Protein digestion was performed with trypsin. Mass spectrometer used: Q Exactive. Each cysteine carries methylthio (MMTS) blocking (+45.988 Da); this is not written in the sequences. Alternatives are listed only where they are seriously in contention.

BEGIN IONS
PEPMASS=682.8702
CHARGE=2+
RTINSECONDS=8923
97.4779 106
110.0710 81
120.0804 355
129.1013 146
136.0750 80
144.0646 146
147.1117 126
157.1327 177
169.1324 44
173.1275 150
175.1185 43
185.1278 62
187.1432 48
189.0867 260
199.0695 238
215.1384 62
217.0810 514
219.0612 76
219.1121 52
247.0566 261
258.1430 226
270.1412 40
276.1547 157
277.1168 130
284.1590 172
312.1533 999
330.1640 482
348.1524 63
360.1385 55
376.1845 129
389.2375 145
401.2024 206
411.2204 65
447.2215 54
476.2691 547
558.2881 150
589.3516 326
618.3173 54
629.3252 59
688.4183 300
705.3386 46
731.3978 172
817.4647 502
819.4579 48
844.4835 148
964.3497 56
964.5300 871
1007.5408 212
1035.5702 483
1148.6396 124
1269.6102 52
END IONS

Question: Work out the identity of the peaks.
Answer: 147.11 = y1 | 276.15 = y2 | 389.24 = y3 | 476.27 = y4 | 589.35 = y5 | 688.42 = y6 | 817.46 = y7 | 964.53 = y8 | 1035.57 = y9 | 1148.64 = y10 | 217.08 = b2 | 330.16 = b3 | 401.20 = b4 | 129.10 = y1-H2O | 258.14 = y2-H2O | 199.07 = b2-H2O | 312.15 = b3-H2O | 189.09 = a2 | 157.13 = internal LA-CO | 185.13 = internal LA | 187.14 = internal TL-CO | 215.14 = internal TL | 219.11 = internal AF | 277.12 = internal FE | 348.15 = internal AFE | 376.18 = internal FEV | 447.22 = internal AFEV | 120.08 = imm(F)

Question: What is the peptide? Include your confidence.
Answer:
1. DTLAFEVLSIEK - very high

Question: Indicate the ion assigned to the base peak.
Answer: m/z 312.1533 is identified as b3-H2O, representing the first 3 residues (DTL), charge 1+ after loss of water.

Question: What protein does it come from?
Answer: N-terminal acetyltransferase A complex catalytic subunit ARD1 (ARD1, P07347), residues 167 to 178.

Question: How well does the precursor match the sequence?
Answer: Computed m/z 682.8690, giving +1.7 ppm error.

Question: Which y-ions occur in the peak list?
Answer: y1, y2, y3, y4, y5, y6, y7, y8, y9 and y10.